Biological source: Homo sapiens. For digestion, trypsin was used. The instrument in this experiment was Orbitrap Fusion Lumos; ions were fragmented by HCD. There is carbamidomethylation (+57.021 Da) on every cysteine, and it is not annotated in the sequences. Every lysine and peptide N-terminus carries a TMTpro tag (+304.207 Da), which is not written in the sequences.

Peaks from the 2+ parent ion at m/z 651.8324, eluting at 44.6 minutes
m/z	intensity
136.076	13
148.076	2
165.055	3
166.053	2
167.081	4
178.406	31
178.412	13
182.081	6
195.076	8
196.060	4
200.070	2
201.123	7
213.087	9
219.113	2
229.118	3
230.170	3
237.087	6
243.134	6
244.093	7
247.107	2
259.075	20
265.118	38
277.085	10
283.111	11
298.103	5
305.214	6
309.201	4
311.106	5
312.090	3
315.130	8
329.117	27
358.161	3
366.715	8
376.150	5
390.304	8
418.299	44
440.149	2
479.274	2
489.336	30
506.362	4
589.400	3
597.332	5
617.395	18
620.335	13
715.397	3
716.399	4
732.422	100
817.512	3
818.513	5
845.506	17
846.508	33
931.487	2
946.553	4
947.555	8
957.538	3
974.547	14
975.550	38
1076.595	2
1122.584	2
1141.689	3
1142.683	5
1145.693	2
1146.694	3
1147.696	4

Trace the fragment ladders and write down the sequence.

The precursor at m/z 651.8324, charge 2+, has a neutral mass of 1301.650 Da.

The b series is read from the N-terminus and starts from a proton (1.007):
b1 418.299: +417.292 = L/I with the terminal +304.21
b2 489.336: +71.037 = A
b3 617.395: +128.059 = Q
b4 732.422: +115.027 = D
b5 845.506: +113.084 = L/I
b6 974.547: +129.041 = E
From the final b ion to the whole peptide (MH+ minus water): 310.10 = maybe M(+15.99) + Y; order not shown

Sequence with mass gaps: LAQDLE[gap 310.10]. Each L may be isoleucine.

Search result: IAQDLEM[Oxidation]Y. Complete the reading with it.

M[Oxidation]Y weighs 310.099, for the gap of 310.10.
Whole peptide: calculated 1301.650 Da, measured 1301.650.

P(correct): 0.99
Peak assignments: Y immonium (136.076) | y1 (182.081) | DL-CO internal (201.123) | DL internal (229.118) | LE internal (243.134) | QD internal (244.093) | EM[Oxidation]-H2O internal (259.075) | y2-CH4SO (265.118) | EM[Oxidation] internal (277.085) | tag ion (305.214) | y2-H2O (311.106) | AQD internal (315.130) | y2 (329.117) | DLE internal (358.161) | a1 (390.304) | b1 (418.299) | y3-H2O (440.149) | b2 (489.336) | a3 (589.400) | b3 (617.395) | b4-NH3 (715.397) | b4 (732.422) | a5 (817.512) | b5 (845.506) | a6 (946.553) | b6 (974.547)